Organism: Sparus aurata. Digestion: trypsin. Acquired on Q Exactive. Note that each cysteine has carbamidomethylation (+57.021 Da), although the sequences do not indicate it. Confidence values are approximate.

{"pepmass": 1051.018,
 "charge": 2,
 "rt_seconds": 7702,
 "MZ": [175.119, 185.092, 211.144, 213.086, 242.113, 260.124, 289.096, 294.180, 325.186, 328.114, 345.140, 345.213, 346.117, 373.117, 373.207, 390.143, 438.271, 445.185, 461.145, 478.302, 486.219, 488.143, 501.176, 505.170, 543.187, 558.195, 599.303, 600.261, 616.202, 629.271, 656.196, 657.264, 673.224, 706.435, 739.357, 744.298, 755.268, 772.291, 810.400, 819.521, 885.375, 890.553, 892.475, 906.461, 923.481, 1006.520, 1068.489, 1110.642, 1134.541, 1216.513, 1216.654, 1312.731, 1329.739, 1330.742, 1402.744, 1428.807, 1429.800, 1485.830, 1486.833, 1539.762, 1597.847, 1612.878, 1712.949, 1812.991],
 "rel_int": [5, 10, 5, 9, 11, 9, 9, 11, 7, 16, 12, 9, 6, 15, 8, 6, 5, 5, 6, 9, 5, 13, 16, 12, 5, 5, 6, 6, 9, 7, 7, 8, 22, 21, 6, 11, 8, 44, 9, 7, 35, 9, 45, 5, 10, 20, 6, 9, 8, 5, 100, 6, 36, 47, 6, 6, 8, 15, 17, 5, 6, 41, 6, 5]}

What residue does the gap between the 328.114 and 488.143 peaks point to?
For a gap of 160.029, the match is cysteine (C) with carbamidomethylation, with residue mass 160.031.

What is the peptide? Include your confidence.
DPDCQGVLPINPSTEALFK
Conf.: 99%
Other possibilities: none close

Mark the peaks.
185.092 a2; 211.144 internal LP; 213.086 b2; 289.096 internal CQ; 294.180 y2; 325.186 internal PIN; 328.114 b3; 346.117 internal CQG; 373.117 internal PDC; 438.271 internal LPIN; 445.185 internal CQGV; 461.145 internal DCQG; 478.302 y4; 486.219 internal PSTEA; 488.143 b4; 501.176 internal PDCQ; 558.195 internal PDCQG; 599.303 internal PSTEAL; 616.202 b5; 656.196 b6-NH3; 657.264 internal PDCQGV; 673.224 b6; 744.298 a7; 755.268 b7-NH3; 772.291 b7; 885.375 b8; 892.475 y8; 1006.520 y9; 1216.654 y11; 1329.739 y12; 1330.742 y12 iso1; 1428.807 y13; 1429.800 y13 iso1; 1485.830 y14; 1486.833 y14 iso1
Further peaks fit a co-eluting peptide: TTGIVLDSGDGVSHTVPIYEGYALPHAILR, charge 3, m/z 1051.22; its peaks: 175.119 y1; 260.124 b3; 373.207 b4; 706.435 y6; 819.521 y7; 890.553 y8; 1110.642 y10; 1402.744 y12; 1539.762 b16; 1612.878 y14; 1812.991 y16